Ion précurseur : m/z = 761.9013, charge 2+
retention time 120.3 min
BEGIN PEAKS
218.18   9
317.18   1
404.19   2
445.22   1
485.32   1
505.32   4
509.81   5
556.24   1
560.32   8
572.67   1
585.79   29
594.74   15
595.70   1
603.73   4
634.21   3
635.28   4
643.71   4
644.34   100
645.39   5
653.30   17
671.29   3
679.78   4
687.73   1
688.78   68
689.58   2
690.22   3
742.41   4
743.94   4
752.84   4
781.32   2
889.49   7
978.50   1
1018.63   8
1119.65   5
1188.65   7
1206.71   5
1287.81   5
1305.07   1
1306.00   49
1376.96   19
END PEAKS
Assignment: [+229.1629]-GVVADAFETSVAQ (99%)
Mods: a TMT 6/10/11-plex tag on the N-terminus
Error: +0.2 ppm
Bond coverage: 7 of 12
Taxon: Paratrimastix pyriformis
Peptide ends: one end was not made by the enzyme
Residues the ladder does not order: G1-A6
Explained peaks: 1376.96 -> b12, 653.30 -> b5-H2O, 218.18 -> y2, 1018.63 -> b8, 889.49 -> b7, 1188.65 -> b10-H2O, 1206.71 -> b10, 1119.65 -> b9, 1287.81 -> b11-H2O, 752.84 -> precursor-H2O++, 742.41 -> b6, 505.32 -> y5, 404.19 -> y4, 317.18 -> y3

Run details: The sample was sourced from Paratrimastix pyriformis. Sample details: material: cells; tmt channels: differential centrifugation subcellular fractions (LOPIT). Proteolysis: trypsin. The measurements used Orbitrap Fusion as the mass spectrometer and CID for fragmentation. Low-resolution MS/MS; allow 0.5 m/z on fragment masses.